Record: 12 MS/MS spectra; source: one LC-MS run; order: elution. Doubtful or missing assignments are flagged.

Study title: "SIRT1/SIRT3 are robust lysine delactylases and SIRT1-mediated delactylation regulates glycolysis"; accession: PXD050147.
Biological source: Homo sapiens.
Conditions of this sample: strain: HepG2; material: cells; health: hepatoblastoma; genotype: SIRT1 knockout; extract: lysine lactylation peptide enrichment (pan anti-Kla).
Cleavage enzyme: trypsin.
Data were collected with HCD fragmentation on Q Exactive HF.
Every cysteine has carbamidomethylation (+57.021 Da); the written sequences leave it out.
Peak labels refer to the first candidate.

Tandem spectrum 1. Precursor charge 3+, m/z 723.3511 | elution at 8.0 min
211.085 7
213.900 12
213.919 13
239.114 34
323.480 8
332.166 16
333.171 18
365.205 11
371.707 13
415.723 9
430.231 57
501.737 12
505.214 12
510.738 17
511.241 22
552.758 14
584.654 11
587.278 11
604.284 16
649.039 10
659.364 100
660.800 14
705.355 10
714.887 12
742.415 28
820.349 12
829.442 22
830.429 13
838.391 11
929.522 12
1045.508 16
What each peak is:
333.171: y3 +GEK
430.231: y4 +P
742.415: y7 +PSK
371.707: y7++
829.442: y8 +S
1045.508: y10 +SE
239.114: b2 +TH
505.214: b4 +EH
604.284: b5 +V
820.349: b7 +SE
510.738: b8++ +K[+72.0211]
501.737: b8-H2O++
552.758: b9-NH3++
660.800: b11-NH3++
511.241: b8++ iso1
Leading candidate: THEHVSEK[+72.0211]TSESPSKPGEK selected as M+2 (90%)
Backbone bonds with an ion: 10 of 18; Protein: Isoform 5 of Calpastatin (CAST, P20810-5); Organism: Homo sapiens

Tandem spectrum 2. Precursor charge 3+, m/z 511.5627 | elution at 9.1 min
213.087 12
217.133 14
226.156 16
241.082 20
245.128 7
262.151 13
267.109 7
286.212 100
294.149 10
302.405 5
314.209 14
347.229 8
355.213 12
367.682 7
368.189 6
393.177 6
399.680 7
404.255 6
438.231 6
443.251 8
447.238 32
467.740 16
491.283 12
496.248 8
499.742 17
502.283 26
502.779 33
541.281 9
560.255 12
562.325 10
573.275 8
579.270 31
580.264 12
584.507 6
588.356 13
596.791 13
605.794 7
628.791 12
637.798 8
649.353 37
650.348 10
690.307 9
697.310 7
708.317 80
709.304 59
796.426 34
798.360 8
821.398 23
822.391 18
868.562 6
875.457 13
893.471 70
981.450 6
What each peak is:
294.149: y2 +M[+15.9949]K
560.255: y4 +HE
697.310: y5 +H
798.360: y6 +T
399.680: y6++
499.742: y7++ +K[+72.0211]
573.275: y8++ +F
637.798: y9++ +E
367.682: y6-CH4SO++
981.450: y7-NH3
467.740: y7-CH4SO++
605.794: y9-CH4SO++
628.791: y9-H2O++
241.082: b2-H2O
Leading candidate: EEEFK[+72.0211]THHEM[+15.9949]K (40%)

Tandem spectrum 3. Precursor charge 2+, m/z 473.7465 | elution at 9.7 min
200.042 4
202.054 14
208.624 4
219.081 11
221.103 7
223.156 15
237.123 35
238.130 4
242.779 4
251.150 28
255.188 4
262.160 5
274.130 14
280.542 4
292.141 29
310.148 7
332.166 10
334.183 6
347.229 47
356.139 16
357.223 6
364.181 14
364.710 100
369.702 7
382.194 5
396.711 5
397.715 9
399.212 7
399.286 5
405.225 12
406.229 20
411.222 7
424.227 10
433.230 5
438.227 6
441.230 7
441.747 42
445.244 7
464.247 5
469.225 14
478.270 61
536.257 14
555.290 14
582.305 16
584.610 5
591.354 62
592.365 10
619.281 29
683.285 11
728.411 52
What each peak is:
347.229: y2 +K[+72.0211]K
478.270: y3 +M
591.354: y4 +L
728.411: y5 +H
364.710: y5++
438.227: y6++ +M[+15.9949]
219.081: b2 +AM[+15.9949]
356.139: b3 +H
469.225: b4 +L
406.229: y6-CH4SO++
292.141: b3-CH4SO
405.225: b4-CH4SO
441.230: a4
441.747: p-CH4SO++
223.156: internal-HL-CO
251.150: internal-HL
332.166: internal-MK[+72.0211]
382.194: internal-HLM
582.305: internal-HLMK[+72.0211]
Leading candidate: AM[+15.9949]HLMK[+72.0211]K (50%); or AM[+15.9949]HLMKK[+72.0211] (25%)
Too few site-determining ions to place the modification firmly.

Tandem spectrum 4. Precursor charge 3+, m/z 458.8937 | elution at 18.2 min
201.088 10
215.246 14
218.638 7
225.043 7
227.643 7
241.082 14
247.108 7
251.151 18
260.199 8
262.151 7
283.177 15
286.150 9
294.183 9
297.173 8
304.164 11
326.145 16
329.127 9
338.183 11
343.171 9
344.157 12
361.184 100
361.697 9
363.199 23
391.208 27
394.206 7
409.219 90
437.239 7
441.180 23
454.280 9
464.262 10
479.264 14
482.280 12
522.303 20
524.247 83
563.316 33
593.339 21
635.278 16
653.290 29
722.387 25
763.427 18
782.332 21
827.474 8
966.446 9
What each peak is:
304.164: y2 +ER
361.184: y3 +G
524.247: y4 +Y
653.290: y5 +E
782.332: y6 +E
966.446: y8 +LA
409.219: b3 +AK[+72.0211]H
522.303: b4 +L
593.339: b5 +A
297.173: b5++
722.387: b6 +E
361.697: b6++
286.150: y2-H2O
343.171: y3-H2O
344.157: y3-NH3
635.278: y5-H2O
391.208: b3-H2O
201.088: internal-AE
251.151: internal-HL
338.183: internal-K[+72.0211]H
Leading candidate: AK[+72.0211]HLAEEYGER (90%)
Precursor mass error: +1.3 ppm; Backbone bonds with an ion: 7 of 10; Protein: WD repeat-containing protein 44 (WDR44, Q5JSH3); Organism: Homo sapiens

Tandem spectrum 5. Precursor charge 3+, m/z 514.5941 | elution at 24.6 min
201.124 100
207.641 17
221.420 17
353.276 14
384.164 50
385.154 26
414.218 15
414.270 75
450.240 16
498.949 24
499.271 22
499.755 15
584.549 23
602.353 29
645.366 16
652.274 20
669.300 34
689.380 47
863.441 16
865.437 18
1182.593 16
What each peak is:
414.270: y4
207.641: y4++
602.353: y6 +ST
689.380: y7 +S
652.274: b6
201.124: a2
Leading candidate: DLGHNDK[+72.0211]SSTPGLK selected as M+1 (40%)

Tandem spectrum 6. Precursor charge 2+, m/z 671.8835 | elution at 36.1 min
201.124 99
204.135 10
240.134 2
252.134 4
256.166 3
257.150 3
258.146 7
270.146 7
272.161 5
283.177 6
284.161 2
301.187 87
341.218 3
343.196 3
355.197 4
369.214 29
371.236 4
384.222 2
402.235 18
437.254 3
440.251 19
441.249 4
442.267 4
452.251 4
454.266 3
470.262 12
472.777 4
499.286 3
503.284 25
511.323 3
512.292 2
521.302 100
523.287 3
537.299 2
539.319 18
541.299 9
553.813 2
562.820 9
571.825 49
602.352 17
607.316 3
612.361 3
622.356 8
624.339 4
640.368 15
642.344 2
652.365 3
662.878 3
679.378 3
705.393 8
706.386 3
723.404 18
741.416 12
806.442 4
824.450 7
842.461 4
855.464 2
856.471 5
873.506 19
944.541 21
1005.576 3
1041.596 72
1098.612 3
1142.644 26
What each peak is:
204.135: y2 +GK
301.187: y3 +P
402.235: y4 +T
503.284: y5 +T
602.352: y6 +V
873.506: y8 +K[+72.0211]A
437.254: y8++
944.541: y9 +A
472.777: y9++
1041.596: y10 +P
521.302: y10++
1142.644: y11 +T
571.825: y11++
201.124: b2 +TV
470.262: b5 +TPA
741.416: b7 +K[+72.0211]A
283.177: y3-H2O
384.222: y4-H2O
856.471: y8-NH3
512.292: y10-H2O++
562.820: y11-H2O++
612.361: y12-H2O++
284.161: b3-H2O
452.251: b5-H2O
652.365: b6-H2O
723.404: b7-H2O
442.267: a5
662.878: p-H2O++
252.134: internal-TPA-H2O
270.146: internal-TPA
272.161: internal-AK[+72.0211]
343.196: internal-AK[+72.0211]A
369.214: internal-PAK[+72.0211]
440.251: internal-PAK[+72.0211]A
539.319: internal-PAK[+72.0211]AV
640.368: internal-PAK[+72.0211]AVT
Leading candidate: TVTPAK[+72.0211]AVTTPGK (75%)

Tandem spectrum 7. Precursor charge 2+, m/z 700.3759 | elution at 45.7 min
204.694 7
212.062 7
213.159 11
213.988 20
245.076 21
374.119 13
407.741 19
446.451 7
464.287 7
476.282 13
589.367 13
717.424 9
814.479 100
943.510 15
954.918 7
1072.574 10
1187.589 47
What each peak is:
476.282: y3 +TK[+72.0211]R
589.367: y4 +L
717.424: y5 +Q
814.479: y6 +P
407.741: y6++
943.510: y7 +E
1072.574: y8 +E
1187.589: y9 +D
213.159: b2 +LV
245.076: internal-DE
374.119: internal-DEE
Leading candidate: LVDEEPQLTK[+72.0211]R (75%)

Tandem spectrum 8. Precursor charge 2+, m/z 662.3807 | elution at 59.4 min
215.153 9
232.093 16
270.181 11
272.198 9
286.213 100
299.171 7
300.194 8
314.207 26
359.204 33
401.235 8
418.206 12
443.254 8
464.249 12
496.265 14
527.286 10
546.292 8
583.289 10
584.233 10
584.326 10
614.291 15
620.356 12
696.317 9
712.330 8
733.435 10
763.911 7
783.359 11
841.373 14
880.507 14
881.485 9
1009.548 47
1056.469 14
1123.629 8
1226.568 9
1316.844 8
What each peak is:
464.249: y4
620.356: y5 +R
733.435: y6 +L
880.507: y7 +F
1009.548: y8 +E
314.207: b2 +K[+72.0211]I
443.254: b3 +E
496.265: y8-H2O++
286.213: a2
Leading candidate: K[+72.0211]IEFLRPGYK selected as M+1 (90%)
Backbone bonds with an ion: 5 of 9; Protein: Small subunit processome component 20 homolog (UTP20, O75691); Organism: Homo sapiens

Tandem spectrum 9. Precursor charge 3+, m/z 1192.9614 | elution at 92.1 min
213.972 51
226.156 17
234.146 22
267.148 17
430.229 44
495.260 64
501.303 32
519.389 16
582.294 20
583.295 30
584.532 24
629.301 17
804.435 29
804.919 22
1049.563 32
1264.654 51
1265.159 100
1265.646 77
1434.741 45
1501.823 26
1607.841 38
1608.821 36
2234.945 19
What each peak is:
234.146: y2 +SK
501.303: y5 +PGL
1607.841: y16
1264.654: y26++
495.260: b3 +FFK[+72.0211]
582.294: b4 +S
1049.563: b8
267.148: a2
1265.159: y26++ iso1
Leading candidate: FFK[+72.0211]SKPELPPGLSPEATAPVTPSRPEGGEPGLSK (35%)

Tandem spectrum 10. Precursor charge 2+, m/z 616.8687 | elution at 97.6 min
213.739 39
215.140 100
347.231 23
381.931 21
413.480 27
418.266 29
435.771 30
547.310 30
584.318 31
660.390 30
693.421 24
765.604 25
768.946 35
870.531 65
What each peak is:
347.231: y2 +K[+72.0211]K
418.266: y3 +A
547.310: y4 +E
660.390: y5 +I
870.531: y7 +PL
435.771: y7++
215.140: b2 +TL
Leading candidate: TLFPLIEAK[+72.0211]K selected as M+1 (70%)

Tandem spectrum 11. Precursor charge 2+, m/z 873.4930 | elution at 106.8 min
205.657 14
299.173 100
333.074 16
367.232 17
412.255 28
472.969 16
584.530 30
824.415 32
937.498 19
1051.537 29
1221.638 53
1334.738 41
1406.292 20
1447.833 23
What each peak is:
824.415: y6
937.498: y7 +I
1051.537: y8 +N
1221.638: y10 +GI
1334.738: y11 +L
1447.833: y12 +I
299.173: b3 +VAQ
412.255: b4 +I
Leading candidate: VAQILGINIFDK[+72.0211]SQK (35%); or VAQILGINIFDKSQK[+72.0211] (5%)
Too few site-determining ions to place the modification firmly.

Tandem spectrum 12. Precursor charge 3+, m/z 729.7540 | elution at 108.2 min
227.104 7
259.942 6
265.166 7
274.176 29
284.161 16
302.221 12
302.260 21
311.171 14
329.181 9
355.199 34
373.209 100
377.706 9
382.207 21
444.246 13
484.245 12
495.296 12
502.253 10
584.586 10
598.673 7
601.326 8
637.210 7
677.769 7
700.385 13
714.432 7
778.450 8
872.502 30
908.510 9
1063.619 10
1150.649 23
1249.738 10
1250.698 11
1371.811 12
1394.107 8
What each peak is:
502.253: y4
601.326: y5 +V
700.385: y6 +V
1063.619: y9 +HLL
1150.649: y10 +S
1249.738: y11 +V
872.502: y16++
373.209: b3 +K[+72.0211]TA
444.246: b4 +A
377.706: b7++ +PVN
484.245: y4-H2O
284.161: b2-H2O
355.199: b3-H2O
274.176: a2
227.104: internal-EP
311.171: internal-PVN
382.207: internal-APVN
495.296: internal-PVNAL
Leading candidate: K[+72.0211]TAAPVNALVSHLLVVEPEK (40%)